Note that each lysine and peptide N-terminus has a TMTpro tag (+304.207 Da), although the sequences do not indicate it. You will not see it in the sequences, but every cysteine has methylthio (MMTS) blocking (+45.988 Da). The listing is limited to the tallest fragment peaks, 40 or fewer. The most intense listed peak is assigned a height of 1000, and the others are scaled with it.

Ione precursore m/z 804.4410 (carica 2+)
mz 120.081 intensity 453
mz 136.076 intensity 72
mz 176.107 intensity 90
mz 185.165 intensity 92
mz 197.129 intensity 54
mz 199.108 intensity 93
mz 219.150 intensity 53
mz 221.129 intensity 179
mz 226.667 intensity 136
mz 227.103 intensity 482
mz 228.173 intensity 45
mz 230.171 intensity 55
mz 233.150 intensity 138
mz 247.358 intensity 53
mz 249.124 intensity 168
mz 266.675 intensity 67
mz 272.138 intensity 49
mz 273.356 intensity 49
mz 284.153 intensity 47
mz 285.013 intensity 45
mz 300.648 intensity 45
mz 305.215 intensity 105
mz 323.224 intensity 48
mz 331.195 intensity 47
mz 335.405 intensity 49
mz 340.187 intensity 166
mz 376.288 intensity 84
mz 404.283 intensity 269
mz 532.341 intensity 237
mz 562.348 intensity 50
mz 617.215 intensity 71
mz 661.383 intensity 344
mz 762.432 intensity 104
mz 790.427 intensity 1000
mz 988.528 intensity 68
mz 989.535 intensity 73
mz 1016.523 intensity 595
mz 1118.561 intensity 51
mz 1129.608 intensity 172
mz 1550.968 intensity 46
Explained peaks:
m/z 233.150: y2 +TL
m/z 404.283: b1 +V
m/z 532.341: b2 +Q
m/z 661.383: b3 +E
m/z 790.427: b4 +E
m/z 1016.523: b6 +PE
m/z 1129.608: b7 +L
m/z 376.288: a1
m/z 762.432: a4
m/z 988.528: a6
m/z 199.108: internal EP-CO
m/z 221.129: internal FT-CO
m/z 227.103: internal EP
m/z 249.124: internal FT
m/z 340.187: internal PEL
m/z 120.081: imm. F
m/z 305.215: cleaved tag
m/z 989.535: a6 isotope
Best match: VQEEPELVFTL
ID confidence: 0.99
Competing matches: none
Matched intensity: 78%
Bond coverage: 7 of 10
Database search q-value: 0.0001
Protein: Peptidyl-prolyl cis-trans isomerase FKBP8 (FKBP8, Q14318)
Residues: 137-147
Species: Homo sapiens
Measured neutral mass: 1606.867 Da
Specificity: one end was not made by the enzyme
Residues whose order the peaks leave open: P5-E6, V8-F9, T10-L11

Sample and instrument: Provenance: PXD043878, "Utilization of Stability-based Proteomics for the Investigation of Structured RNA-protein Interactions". The sample was sourced from Homo sapiens. Sample details: strain: LNCaP; material: nuclear lysate. Peptides were produced with trypsin as the protease. These are HCD spectra acquired on Orbitrap Exploris 480.